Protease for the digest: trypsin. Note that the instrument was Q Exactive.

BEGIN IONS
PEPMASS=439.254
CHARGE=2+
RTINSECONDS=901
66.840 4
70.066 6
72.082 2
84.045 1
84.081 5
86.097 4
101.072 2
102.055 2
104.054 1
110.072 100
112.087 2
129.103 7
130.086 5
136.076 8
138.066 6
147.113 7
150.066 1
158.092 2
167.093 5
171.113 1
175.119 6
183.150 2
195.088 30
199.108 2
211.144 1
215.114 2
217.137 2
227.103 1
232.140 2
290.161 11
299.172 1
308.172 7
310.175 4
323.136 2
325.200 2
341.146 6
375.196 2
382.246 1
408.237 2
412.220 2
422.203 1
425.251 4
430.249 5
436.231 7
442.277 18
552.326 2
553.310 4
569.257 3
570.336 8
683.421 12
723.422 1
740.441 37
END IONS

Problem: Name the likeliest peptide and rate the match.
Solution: {"HGLQPIGR": "99%"}

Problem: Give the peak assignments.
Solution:
mz,ion
70.07,imm(P)
84.05,imm(Q-NH3)
86.10,imm(L/I)
101.07,imm(Q)
110.07,imm(H)
112.09,imm(R-NH3)
158.09,y1-NH3
167.09,a2
171.11,internal GL
175.12,y1
183.15,internal PI-CO
195.09,b2
211.14,internal PI
215.11,y2-NH3
232.14,y2
290.16,b3-H2O
299.17,internal GLQ
308.17,b3
408.24,a4
425.25,y4-NH3
430.25,parent-H2O^2+
436.23,b4
442.28,y4
553.31,y5-NH3
570.34,y5
683.42,y6
723.42,y7-NH3
740.44,y7

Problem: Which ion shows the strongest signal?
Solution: The signal at m/z 110.072 corresponds to imm(H), namely the immonium ion of histidine.

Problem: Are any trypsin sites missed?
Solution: No, none.